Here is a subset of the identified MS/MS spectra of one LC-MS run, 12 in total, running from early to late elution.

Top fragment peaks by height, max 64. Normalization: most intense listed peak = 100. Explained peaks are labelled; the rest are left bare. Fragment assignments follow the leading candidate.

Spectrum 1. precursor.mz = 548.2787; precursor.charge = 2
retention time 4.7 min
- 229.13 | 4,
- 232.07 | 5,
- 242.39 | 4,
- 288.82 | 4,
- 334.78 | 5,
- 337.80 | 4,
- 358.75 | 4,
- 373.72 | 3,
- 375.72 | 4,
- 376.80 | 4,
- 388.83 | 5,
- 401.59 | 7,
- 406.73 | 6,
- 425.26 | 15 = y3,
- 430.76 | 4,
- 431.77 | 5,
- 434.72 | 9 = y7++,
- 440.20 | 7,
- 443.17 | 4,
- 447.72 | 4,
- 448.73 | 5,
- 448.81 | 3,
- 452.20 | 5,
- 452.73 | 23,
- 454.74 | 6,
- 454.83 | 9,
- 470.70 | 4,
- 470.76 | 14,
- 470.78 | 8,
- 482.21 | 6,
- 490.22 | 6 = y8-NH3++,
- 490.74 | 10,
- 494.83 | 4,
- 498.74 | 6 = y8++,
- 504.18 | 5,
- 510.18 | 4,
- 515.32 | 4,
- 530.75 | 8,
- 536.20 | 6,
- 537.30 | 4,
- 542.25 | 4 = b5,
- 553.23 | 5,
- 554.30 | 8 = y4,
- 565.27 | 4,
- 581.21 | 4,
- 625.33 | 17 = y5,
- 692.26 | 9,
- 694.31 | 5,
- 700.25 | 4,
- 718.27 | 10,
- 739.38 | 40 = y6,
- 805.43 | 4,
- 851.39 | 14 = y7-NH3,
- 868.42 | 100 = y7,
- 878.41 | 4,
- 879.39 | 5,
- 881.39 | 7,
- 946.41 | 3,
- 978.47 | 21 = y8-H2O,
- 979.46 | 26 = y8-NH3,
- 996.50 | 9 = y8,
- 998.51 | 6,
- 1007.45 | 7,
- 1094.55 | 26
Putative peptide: VQENAEHIR
Conf.: confident
Also possible: none close
Explained intensity: 47%

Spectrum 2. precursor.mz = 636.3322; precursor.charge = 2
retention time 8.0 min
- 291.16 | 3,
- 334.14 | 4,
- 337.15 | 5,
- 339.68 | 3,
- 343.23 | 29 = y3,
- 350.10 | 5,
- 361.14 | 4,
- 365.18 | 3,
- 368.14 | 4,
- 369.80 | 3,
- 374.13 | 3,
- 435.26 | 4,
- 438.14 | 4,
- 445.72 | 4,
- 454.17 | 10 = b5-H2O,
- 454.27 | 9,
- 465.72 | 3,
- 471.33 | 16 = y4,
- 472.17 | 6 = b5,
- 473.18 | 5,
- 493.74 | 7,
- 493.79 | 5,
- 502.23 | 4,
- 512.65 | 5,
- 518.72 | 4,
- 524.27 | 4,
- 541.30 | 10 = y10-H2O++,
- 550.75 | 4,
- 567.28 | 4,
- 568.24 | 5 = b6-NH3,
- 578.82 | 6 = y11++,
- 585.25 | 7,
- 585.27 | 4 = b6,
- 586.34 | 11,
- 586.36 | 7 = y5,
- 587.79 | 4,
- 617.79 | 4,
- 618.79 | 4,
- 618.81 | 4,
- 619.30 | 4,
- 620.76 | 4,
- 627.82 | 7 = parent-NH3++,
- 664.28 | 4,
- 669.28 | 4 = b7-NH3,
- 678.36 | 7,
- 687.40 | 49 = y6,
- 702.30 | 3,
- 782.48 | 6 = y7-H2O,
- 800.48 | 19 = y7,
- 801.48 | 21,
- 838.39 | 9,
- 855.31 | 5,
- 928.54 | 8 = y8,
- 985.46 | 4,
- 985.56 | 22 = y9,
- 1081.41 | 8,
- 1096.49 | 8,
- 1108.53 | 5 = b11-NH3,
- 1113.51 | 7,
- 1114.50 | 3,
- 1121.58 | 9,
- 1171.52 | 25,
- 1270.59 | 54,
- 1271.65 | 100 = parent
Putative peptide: DGNGQITDKPVK
Conf.: confident
Also possible: none close
Explained intensity: 50%
Probably mixed in: VGEFC(+57.02)HSHGIK, 2+, precursor 635.80. Ions: y4 454.27, y6 678.36, y8 985.46, y10 1171.52

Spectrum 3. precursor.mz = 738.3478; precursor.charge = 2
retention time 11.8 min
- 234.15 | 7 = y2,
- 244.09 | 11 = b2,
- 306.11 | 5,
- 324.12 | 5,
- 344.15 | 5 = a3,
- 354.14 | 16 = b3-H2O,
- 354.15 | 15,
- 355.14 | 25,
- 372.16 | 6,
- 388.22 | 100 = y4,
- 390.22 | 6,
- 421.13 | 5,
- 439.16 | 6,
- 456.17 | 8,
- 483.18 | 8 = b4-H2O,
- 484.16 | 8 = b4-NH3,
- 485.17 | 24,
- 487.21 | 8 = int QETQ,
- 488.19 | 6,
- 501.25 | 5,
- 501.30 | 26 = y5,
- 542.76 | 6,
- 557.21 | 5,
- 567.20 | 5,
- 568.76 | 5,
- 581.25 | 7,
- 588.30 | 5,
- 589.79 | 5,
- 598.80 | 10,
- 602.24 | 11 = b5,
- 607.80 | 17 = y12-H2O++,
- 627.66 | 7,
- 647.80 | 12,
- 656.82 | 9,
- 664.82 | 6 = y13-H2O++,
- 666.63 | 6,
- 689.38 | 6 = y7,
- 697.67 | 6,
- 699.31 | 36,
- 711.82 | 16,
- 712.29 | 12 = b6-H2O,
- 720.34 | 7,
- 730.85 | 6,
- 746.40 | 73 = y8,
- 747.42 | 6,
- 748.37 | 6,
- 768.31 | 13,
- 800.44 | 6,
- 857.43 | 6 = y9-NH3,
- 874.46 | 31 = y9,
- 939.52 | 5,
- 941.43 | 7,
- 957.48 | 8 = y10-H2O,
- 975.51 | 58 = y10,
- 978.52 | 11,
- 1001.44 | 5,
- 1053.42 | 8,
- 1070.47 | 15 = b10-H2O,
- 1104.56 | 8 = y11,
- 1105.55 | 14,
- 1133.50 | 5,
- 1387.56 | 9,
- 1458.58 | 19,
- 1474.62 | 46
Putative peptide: ENQETQGSTLPGSK
Conf.: confident
Also possible: none close
Explained intensity: 51%

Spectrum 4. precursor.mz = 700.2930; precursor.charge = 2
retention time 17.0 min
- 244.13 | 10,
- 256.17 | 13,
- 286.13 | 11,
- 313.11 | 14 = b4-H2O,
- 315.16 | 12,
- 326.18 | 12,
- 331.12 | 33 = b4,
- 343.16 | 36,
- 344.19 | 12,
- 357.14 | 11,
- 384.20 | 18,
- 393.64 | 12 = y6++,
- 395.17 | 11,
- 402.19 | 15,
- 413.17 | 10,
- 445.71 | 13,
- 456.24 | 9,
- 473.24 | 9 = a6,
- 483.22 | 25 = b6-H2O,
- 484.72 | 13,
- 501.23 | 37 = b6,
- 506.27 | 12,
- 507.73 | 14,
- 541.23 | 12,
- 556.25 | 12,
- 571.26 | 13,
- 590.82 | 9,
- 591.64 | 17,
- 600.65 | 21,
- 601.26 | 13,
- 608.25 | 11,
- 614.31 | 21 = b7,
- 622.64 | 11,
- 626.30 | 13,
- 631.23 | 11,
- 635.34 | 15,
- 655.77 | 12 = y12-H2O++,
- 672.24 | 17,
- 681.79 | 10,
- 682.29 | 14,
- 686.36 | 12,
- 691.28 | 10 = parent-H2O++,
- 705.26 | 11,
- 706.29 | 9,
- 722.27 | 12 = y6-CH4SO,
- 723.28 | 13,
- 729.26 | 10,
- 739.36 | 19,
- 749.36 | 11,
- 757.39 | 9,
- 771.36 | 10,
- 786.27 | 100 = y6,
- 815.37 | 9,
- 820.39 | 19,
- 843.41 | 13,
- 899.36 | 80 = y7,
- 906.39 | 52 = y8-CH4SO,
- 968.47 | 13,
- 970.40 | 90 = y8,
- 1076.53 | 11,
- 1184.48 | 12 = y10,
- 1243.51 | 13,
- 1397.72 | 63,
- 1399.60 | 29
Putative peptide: ASGDVAIDM(+15.99)M(+15.99)DSR
Conf.: probable
Also possible: none close
Explained intensity: 42%

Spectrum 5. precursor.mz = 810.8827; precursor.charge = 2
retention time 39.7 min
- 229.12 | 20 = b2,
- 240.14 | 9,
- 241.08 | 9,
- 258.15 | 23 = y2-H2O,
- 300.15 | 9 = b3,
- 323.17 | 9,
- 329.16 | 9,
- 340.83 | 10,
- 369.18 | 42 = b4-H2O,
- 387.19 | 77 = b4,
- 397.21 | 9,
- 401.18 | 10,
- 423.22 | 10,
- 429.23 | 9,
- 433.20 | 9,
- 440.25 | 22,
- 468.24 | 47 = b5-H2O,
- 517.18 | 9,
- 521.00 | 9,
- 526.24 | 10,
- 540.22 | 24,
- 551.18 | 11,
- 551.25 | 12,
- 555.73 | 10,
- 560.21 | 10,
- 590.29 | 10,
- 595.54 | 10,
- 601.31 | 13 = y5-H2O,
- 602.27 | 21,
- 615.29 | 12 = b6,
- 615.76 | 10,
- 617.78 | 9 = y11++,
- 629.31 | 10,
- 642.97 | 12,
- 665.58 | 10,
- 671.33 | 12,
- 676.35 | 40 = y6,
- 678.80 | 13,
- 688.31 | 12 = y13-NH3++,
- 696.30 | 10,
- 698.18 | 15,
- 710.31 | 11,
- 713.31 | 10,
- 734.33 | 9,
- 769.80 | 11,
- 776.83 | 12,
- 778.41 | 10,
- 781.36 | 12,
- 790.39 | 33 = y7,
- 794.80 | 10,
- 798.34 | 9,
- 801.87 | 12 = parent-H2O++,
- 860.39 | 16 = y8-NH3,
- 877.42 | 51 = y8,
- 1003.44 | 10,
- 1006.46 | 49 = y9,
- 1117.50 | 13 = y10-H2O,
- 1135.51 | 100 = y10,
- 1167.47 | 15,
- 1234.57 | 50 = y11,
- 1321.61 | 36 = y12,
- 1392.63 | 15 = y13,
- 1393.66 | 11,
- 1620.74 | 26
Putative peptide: DIASVEESNGTLEEK
Conf.: confident
Also possible: none close
Explained intensity: 58%

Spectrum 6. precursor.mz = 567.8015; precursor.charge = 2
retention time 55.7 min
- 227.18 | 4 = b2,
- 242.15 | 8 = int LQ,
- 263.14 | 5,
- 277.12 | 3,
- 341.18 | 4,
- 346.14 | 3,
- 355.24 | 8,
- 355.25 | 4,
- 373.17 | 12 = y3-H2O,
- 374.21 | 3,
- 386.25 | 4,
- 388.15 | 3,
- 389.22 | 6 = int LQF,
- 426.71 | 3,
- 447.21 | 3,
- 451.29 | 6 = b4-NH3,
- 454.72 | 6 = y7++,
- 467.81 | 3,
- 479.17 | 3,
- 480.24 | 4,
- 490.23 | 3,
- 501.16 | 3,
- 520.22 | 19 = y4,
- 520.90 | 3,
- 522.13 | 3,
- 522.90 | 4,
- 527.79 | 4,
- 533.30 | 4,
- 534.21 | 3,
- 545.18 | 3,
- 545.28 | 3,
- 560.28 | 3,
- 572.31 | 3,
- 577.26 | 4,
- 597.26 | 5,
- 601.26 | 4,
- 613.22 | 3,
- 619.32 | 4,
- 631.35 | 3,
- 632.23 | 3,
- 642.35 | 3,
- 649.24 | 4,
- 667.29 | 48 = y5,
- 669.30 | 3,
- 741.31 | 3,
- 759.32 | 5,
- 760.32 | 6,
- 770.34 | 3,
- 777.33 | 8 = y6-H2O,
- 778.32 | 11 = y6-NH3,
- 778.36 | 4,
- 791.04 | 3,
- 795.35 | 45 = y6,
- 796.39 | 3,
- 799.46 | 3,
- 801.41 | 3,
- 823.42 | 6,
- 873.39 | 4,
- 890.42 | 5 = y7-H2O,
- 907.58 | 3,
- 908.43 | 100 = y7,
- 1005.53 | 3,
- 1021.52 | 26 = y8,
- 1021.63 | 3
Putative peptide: LLLQFEEDK
Conf.: confident
Also possible: none close
Explained intensity: 63%

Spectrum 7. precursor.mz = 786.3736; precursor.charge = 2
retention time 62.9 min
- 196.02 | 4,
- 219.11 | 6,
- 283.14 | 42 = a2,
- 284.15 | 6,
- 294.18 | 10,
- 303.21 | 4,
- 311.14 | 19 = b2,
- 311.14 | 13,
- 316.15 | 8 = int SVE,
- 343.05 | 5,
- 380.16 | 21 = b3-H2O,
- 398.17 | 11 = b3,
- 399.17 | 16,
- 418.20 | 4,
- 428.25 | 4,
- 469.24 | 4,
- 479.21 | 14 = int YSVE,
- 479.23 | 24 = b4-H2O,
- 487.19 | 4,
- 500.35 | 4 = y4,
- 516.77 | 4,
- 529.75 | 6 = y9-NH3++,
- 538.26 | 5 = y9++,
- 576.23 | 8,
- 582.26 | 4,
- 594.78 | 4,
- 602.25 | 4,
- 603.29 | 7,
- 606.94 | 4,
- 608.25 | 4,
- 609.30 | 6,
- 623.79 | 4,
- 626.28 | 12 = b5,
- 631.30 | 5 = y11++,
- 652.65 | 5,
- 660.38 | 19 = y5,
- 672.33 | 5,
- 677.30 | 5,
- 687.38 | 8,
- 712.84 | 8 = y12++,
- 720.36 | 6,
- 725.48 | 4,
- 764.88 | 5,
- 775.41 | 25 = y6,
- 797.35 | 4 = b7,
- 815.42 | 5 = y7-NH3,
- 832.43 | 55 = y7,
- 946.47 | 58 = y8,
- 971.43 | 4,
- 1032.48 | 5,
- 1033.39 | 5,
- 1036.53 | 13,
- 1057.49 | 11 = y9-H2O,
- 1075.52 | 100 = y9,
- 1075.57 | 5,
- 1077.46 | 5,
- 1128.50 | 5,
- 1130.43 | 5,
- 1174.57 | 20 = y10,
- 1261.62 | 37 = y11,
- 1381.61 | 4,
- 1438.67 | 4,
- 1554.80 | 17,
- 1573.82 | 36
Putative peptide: FYSVENGDC(+57.02)LLVR
Conf.: confident
Also possible: none close
Explained intensity: 65%

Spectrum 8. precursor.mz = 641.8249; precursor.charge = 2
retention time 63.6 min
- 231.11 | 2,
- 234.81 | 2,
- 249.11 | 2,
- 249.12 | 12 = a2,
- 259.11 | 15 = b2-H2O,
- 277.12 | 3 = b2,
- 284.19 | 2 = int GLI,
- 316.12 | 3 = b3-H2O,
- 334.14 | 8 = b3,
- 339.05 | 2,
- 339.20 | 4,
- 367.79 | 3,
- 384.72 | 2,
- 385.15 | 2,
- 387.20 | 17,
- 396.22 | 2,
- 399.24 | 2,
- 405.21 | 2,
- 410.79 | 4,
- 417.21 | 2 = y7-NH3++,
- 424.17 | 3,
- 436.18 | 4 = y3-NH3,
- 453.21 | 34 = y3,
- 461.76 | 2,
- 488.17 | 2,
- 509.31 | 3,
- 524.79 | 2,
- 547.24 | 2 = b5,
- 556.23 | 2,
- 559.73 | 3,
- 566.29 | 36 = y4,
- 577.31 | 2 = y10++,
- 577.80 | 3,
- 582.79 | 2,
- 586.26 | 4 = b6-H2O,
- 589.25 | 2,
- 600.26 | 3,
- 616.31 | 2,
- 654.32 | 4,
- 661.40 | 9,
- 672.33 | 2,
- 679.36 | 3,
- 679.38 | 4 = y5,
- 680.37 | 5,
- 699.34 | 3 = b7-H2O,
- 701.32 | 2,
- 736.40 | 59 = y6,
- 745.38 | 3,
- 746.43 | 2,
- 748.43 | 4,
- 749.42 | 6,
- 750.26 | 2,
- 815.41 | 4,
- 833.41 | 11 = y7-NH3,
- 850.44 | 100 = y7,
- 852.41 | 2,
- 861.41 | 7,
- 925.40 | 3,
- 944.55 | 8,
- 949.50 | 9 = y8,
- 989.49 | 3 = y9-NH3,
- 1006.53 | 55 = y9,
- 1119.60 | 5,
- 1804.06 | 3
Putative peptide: EFGVNGLIYDR
Conf.: confident
Also possible: none close
Explained intensity: 71%

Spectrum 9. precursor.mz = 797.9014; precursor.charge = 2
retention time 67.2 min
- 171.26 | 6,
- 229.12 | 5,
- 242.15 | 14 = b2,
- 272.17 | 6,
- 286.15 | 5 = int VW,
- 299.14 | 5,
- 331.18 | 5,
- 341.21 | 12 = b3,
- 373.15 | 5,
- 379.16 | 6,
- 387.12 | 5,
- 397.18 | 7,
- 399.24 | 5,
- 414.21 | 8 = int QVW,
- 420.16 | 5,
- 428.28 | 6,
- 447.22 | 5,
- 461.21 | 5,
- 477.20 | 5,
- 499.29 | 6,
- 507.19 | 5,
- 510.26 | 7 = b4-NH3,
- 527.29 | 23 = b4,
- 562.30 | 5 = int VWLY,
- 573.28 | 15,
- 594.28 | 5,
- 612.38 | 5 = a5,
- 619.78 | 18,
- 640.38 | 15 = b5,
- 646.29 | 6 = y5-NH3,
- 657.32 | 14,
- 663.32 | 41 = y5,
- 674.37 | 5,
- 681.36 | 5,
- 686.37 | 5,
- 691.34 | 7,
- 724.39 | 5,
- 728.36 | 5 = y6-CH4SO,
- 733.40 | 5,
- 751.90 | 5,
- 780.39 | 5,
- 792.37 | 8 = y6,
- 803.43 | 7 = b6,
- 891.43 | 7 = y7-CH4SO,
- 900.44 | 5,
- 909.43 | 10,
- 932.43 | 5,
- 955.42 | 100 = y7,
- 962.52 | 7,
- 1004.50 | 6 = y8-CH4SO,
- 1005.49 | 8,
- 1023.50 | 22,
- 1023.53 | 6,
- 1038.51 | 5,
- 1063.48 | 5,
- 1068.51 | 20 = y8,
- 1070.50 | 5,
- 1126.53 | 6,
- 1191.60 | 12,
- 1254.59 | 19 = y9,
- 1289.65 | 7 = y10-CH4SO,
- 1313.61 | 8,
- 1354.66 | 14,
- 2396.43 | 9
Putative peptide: IQVWLYEQVNM(+15.99)R
Conf.: confident
Also possible: none close
Explained intensity: 51%

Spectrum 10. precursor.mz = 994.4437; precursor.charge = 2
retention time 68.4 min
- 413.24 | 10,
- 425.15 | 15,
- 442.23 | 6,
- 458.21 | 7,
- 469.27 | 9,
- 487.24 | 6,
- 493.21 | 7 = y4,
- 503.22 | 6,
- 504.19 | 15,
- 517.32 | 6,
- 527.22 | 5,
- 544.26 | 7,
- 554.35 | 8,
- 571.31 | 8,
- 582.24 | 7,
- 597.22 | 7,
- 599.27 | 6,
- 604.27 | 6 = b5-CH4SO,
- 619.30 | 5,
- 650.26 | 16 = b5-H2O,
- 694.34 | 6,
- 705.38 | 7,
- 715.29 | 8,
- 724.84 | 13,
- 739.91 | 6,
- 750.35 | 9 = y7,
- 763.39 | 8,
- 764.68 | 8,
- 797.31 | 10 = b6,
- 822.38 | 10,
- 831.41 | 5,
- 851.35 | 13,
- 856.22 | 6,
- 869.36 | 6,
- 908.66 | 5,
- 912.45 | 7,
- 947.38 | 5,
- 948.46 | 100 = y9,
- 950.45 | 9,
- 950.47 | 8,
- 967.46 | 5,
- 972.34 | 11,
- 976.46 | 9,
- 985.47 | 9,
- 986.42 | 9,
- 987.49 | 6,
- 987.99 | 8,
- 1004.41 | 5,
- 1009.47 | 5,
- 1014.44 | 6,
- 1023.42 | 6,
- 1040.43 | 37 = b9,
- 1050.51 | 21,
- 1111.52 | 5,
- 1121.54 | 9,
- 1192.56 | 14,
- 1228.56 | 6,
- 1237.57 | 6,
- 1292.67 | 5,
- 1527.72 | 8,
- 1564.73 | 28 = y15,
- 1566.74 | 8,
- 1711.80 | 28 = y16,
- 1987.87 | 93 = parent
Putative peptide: EM(+15.99)FPFEAATPTGISASC(+57.02)R
Conf.: probable
Also possible: none close
Explained intensity: 44%

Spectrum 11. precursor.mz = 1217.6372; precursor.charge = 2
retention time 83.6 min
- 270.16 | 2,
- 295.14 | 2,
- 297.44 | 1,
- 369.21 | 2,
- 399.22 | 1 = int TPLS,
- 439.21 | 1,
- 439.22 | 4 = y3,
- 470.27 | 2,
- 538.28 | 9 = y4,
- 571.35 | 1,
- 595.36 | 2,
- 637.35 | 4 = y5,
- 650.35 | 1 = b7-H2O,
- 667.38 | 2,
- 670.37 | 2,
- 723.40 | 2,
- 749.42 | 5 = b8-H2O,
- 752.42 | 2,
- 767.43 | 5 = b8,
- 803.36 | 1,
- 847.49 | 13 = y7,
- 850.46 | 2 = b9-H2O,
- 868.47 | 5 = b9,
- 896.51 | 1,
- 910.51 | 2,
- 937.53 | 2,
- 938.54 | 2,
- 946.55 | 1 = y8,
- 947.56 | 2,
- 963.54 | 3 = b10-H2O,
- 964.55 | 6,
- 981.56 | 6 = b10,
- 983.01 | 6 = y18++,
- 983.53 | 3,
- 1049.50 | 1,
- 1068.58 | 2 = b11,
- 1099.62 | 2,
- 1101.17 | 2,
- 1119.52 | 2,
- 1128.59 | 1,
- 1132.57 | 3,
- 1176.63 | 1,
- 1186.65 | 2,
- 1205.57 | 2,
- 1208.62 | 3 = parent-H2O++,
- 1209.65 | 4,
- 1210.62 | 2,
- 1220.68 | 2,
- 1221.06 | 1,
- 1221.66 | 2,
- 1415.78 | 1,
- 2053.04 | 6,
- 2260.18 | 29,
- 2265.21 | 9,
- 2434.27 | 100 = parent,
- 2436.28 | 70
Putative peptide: ATPLSPTVTLSM(+15.99)SADVPLVVEYK
Conf.: probable
Also possible: none close
Explained intensity: 48%

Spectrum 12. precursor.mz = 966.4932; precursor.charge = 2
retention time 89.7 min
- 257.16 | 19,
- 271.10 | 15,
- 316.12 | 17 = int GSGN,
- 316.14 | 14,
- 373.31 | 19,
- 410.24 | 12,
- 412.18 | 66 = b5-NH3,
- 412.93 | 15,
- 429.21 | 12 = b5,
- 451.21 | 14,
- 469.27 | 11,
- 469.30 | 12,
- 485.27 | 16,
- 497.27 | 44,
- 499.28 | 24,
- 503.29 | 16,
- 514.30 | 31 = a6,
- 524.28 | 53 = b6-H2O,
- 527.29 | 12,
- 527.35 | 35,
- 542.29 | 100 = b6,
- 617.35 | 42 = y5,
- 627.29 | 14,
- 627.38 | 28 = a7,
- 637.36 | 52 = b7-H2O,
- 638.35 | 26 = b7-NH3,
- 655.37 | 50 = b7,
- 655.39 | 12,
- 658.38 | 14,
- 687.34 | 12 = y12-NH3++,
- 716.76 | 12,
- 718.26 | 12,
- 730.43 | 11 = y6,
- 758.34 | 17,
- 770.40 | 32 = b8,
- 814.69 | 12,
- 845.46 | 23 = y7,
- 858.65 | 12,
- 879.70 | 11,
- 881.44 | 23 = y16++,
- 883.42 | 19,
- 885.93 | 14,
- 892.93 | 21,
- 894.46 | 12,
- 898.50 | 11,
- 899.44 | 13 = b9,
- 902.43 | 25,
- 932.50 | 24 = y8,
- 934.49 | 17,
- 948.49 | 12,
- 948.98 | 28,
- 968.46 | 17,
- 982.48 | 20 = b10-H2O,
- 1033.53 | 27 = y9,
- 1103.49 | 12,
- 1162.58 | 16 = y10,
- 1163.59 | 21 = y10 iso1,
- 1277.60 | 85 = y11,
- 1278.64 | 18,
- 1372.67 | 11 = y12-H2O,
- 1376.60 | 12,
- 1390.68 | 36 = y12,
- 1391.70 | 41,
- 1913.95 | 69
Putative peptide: LGSGNLIDETSDIEDLLK
Conf.: confident
Also possible: none close
Explained intensity: 53%

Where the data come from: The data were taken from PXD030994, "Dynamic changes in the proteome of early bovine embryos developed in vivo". The sample is from Bos taurus. The study follows proteome changes across preimplantation development of bovine embryos produced in vivo in superovulated, inseminated donor cows. Pools of embryos at successive stages (8-12 cell, morula, compact morula, blastocyst in these runs) were compared by label-free spectral counting, with pairwise comparisons between consecutive stages. Sample details: strain: Holstein (donor dams); material: pooled embryos; setting: developed in vivo; time: blastocyst. Proteolytic enzyme: trypsin. MS used: timsTOF Pro.